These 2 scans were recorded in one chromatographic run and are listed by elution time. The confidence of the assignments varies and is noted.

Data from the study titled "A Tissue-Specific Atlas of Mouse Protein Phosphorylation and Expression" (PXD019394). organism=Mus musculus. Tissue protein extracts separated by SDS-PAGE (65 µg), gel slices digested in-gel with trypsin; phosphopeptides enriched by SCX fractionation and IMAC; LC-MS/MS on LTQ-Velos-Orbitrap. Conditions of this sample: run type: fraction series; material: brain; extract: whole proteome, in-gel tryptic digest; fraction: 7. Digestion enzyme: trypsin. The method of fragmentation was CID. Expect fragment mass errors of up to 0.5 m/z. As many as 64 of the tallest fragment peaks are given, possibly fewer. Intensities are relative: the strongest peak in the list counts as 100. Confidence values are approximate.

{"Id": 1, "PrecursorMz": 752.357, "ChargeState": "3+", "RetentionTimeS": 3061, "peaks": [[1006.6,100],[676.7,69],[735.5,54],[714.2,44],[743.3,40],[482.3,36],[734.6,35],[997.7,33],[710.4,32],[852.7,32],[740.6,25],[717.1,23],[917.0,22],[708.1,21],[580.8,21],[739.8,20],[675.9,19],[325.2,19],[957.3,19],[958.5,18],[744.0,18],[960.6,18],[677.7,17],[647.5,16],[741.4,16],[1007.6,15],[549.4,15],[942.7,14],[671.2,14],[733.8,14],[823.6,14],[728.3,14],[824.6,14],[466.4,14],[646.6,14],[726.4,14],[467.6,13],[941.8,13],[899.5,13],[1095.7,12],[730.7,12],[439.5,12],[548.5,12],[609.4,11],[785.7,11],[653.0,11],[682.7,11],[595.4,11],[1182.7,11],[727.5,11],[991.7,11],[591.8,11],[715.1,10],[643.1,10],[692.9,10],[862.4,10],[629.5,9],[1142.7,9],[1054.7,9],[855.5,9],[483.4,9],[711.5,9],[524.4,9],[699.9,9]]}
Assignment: DLH(+57.02)ESSFSLSGSQIDDHVPK
Confidence: 40%
Not ruled out: D(+57.02)LHESSFSLSGSQIDDHVPK (30%)
The doubt is over which residue is modified.
Measured neutral mass: 2254.049 Da
Fragment matches for the leading candidate: y5 = 595.4, y6 = 710.4, y7 = 823.6, y10 = 1095.7, y10++ = 548.5, y11 = 1182.7, y11++ = 591.8, y16++ = 852.7, y17++ = 917.0, y18+++ = 676.7, y19+++ = 714.2, b6 = 726.4, b10++ = 580.8, b11++ = 609.4, b12++ = 653.0, b13++ = 717.1, b18++ = 1006.6, y3-H2O = 325.2, b18-H2O++ = 997.7, y6 13C = 711.5

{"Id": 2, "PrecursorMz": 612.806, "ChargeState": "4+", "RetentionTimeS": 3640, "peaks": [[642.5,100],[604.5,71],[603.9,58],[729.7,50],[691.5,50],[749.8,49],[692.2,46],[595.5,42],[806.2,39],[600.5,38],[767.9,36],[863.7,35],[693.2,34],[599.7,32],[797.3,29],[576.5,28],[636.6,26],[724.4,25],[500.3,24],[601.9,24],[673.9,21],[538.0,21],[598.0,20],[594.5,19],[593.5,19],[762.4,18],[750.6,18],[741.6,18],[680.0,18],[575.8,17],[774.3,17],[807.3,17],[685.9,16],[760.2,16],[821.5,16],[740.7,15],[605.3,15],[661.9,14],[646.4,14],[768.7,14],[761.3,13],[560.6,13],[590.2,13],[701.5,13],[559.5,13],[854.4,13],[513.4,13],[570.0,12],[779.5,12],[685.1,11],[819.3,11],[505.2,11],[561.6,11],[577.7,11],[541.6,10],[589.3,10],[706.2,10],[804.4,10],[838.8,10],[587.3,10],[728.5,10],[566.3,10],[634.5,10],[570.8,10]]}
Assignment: FNNFSLNLN(+0.98)TNHGHILVDYSK
Confidence: 35%
Not ruled out: FNNFSLNLNTN(+0.98)HGHILVDYSK (15%); FNNFSLN(+0.98)LNTNHGHILVDYSK (10%); FN(+0.98)NFSLNLNTNHGHILVDYSK (5%)
The doubt is over which residue is modified.
Measured neutral mass: 2447.195 Da
Fragment matches for the leading candidate: y6 = 724.4, y12++ = 692.2, y13++ = 749.8, y15++ = 863.7, y20+++ = 767.9, b14++ or y14++ = 806.2